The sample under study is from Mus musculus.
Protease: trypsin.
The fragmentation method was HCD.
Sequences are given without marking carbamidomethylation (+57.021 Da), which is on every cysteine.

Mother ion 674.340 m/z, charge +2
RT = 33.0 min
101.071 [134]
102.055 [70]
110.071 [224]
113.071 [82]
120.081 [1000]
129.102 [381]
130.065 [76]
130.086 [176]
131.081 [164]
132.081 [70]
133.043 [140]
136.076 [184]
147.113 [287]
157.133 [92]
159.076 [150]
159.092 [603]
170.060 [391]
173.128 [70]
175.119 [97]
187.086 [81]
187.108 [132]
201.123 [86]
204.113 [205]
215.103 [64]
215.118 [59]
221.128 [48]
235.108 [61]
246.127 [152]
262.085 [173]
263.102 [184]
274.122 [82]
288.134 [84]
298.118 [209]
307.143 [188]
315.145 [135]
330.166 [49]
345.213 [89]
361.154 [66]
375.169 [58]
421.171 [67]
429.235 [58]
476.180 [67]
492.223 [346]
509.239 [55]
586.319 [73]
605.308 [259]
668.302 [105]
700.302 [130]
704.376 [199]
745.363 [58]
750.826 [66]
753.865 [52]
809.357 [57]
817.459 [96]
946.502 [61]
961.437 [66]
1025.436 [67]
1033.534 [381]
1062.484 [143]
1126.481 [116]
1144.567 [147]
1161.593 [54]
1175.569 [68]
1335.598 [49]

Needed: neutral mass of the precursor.
In daltons, 1346.665, from (m/z − 1.00728) × 2.

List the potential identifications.
WQSEIVIGQCK [0.99]

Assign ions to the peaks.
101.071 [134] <imm Q>
102.055 [70] <imm E>
110.071 [224] <?>
113.071 [82] <?>
120.081 [1000] <?>
129.102 [381] <y1-H2O>
130.065 [76] <?>
130.086 [176] <y1-NH3>
131.081 [164] <?>
132.081 [70] <?>
133.043 [140] <imm C(cam)>
136.076 [184] <?>
147.113 [287] <y1>
157.133 [92] <?>
159.076 [150] <?>
159.092 [603] <imm W>
170.060 [391] <?>
173.128 [70] <?>
175.119 [97] <?>
187.086 [81] <?>
187.108 [132] <?>
201.123 [86] <?>
204.113 [205] <?>
215.103 [64] <?>
215.118 [59] <?>
221.128 [48] <?>
235.108 [61] <?>
246.127 [152] <?>
262.085 [173] <?>
263.102 [184] <?>
274.122 [82] <?>
288.134 [84] <?>
298.118 [209] <b2-NH3>
307.143 [188] <y2>
315.145 [135] <b2>
330.166 [49] <SEI internal>
345.213 [89] <?>
361.154 [66] <?>
375.169 [58] <?>
421.171 [67] <?>
429.235 [58] <SEIV internal>
476.180 [67] <?>
492.223 [346] <y4>
509.239 [55] <?>
586.319 [73] <?>
605.308 [259] <y5>
668.302 [105] <?>
700.302 [130] <?>
704.376 [199] <y6>
745.363 [58] <?>
750.826 [66] <?>
753.865 [52] <?>
809.357 [57] <?>
817.459 [96] <y7>
946.502 [61] <y8>
961.437 [66] <?>
1025.436 [67] <?>
1033.534 [381] <y9>
1062.484 [143] <?>
1126.481 [116] <?>
1144.567 [147] <y10-NH3>
1161.593 [54] <y10>
1175.569 [68] <?>
1335.598 [49] <?>

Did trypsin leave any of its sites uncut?
No, none.

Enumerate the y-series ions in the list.
y1, y2, y4, y5, y6, y7, y8, y9 and y10.